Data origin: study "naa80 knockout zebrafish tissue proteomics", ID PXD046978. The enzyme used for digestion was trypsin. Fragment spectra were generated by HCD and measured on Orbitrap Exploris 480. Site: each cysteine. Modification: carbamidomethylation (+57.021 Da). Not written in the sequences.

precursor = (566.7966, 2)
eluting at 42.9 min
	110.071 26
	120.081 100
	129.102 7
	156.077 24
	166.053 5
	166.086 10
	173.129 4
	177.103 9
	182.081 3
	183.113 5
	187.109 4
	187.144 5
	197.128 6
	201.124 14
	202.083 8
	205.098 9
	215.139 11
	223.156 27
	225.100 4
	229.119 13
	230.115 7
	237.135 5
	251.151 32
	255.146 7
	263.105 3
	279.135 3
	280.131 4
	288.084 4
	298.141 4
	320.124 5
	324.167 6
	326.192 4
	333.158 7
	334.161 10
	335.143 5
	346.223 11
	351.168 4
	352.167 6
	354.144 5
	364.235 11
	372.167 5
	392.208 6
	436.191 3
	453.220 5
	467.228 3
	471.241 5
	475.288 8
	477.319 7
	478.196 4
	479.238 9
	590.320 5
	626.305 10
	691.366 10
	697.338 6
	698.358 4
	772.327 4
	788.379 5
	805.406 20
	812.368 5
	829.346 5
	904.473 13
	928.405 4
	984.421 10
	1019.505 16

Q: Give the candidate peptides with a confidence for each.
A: IDVNTDTGGLK (99%)

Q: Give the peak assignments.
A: y_1-H2O 129.10, a_2 201.12, b_2 229.12, y_5 475.29, y_6 590.32, y_7 691.37, y_8-NH3 788.38, y_8 805.41, y_9 904.47, y_10 1019.51

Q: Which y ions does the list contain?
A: y5, y6, y7, y8, y9 and y10.

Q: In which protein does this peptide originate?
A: Methanethiol oxidase (selenbp1, Q6PHD9), residues 412 to 422.